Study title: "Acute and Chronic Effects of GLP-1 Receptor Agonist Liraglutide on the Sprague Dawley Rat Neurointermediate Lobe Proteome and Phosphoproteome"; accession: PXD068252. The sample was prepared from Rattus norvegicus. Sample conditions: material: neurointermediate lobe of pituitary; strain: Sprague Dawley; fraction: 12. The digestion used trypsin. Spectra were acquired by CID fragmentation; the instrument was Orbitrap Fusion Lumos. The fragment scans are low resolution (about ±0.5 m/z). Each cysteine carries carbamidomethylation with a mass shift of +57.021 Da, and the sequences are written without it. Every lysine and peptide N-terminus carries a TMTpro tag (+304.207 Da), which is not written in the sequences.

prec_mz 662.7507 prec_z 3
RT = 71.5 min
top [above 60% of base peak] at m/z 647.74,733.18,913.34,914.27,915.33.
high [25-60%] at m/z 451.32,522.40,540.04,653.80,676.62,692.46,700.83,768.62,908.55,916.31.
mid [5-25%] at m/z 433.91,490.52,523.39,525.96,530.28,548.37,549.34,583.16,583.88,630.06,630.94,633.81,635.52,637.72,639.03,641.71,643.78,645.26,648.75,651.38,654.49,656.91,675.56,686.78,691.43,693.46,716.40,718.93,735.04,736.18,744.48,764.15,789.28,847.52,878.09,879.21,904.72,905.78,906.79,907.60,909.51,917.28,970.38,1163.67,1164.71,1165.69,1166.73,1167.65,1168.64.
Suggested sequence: KELVSEGIAK (99%)
PTMs: only the fixed ones | Elemental formula: C71[13C]21H159N15[15N]6O25 | Calculated mass: 1985.2343 Da | Precursor mass error: -2.0 ppm | Matched intensity: 39% | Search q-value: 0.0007 | Observed mass: 1985.230 Da | Residues whose order the peaks leave open: K1-E2, S5-E6
Fragment matches:
- 647.74: b6++
- 733.18: b8++
- 522.40: y2
- 540.04: b4++
- 451.32: y1
- 676.62: b7++
- 768.62: b9++
- 692.46: y4
- 908.55: y6
- 433.91: b2++
- 490.52: b3++
- 656.91: precursor-H2O+++
- 909.51: y6 13C
- 523.39: y2 13C
- 635.52: y3
- 693.46: y4 13C